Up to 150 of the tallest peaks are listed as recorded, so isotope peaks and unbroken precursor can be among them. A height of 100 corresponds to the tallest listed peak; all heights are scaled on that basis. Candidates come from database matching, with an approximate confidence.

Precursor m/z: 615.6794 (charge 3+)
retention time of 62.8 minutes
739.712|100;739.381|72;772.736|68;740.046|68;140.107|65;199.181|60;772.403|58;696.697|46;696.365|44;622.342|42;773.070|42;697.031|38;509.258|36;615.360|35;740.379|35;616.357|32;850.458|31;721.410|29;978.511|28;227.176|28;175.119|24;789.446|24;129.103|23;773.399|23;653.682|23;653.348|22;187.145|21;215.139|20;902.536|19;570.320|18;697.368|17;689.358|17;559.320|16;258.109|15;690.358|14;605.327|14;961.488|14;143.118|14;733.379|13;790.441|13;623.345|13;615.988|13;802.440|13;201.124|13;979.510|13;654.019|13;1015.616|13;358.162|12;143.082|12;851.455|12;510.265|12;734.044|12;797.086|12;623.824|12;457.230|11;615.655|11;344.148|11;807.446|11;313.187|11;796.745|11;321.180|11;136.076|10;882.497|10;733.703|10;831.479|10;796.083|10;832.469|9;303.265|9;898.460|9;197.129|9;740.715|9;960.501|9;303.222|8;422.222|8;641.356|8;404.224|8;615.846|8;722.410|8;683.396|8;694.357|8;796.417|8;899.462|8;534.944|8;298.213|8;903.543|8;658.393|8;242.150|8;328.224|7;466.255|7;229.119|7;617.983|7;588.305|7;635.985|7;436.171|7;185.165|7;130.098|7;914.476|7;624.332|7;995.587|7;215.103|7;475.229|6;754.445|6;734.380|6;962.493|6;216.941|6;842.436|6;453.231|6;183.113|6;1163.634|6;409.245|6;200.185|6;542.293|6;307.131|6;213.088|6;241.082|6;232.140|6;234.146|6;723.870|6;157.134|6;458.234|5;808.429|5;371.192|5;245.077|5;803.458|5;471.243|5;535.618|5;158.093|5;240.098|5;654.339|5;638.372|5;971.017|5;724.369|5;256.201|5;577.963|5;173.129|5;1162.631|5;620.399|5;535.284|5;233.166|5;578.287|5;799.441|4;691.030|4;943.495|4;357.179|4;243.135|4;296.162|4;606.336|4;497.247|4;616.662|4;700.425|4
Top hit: IIVDELK[Propionyl]QEVISTSSK, 90%
Molecular formula: C81H141N19O29
Calculated monoisotopic mass: 1844.0143 Da
Bonds covered: 11 of 15
Fragment assignments: y1-H2O (129.103), a2 (199.181), a2 isotope (200.185), b2 (227.176), y2 (234.146), y3 (321.180), int(VDE) (344.148), int(QEV) (357.179), int(DEL) (358.162), y4 (422.222), int(IVDE) (457.230), int(IVDE) isotope (458.234), y5 (509.258), y5 isotope (510.265), b5 (570.320), y6-NH3 (605.327), y6-NH3 isotope (606.336), y6 (622.342), y6 isotope (623.345), y11²⁺ (638.372), b6 (683.396), y12-NH3²⁺ (694.357), y7 (721.410), y7 isotope (722.410), y8 (850.458), y8 isotope (851.455), y9-H2O (960.501), y9-NH3 (961.488), y9-NH3 isotope (962.493), y9 (978.511), y9 isotope (979.510), b8 (995.587), y10 (1162.631), y10 isotope (1163.634)

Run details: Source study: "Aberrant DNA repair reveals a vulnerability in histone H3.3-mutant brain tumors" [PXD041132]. Sample organism: Homo sapiens. Conditions of this sample: strain: U2OS; material: cells (histone gel bands from total extract). Proteolytic enzyme: trypsin. Instrument: Q Exactive HF, HCD.